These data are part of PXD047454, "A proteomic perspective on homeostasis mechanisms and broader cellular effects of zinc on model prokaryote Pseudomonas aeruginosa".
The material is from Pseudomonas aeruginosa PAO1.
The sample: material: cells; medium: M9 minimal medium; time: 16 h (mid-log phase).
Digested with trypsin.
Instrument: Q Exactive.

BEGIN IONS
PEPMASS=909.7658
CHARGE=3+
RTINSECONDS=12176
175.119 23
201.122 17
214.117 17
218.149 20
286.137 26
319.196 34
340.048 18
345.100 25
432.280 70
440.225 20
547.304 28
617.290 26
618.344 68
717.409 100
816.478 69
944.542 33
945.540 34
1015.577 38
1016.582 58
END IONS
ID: LSMADVMGESAYNDDLAQVVADLTAK
Conf.: highly likely
Chemical formula: C115H187N29O43S2; Error: -0.9 ppm; Explained intensity: 81%; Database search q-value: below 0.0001; Neutral mass: 2726.276 Da; Order taken from the database: L1-S2, M3-V6, M7-L16, A25-K26
Identified fragments: 717.41 y7; 432.28 y4; 816.48 y8; 618.34 y6; 1015.58 y10; 319.20 y3; 945.54 y9 iso1; 944.54 y9; 547.30 y5; 286.14 int. ADV; 617.29 b6; 345.10 int. NDD; 218.15 y2; 201.12 b2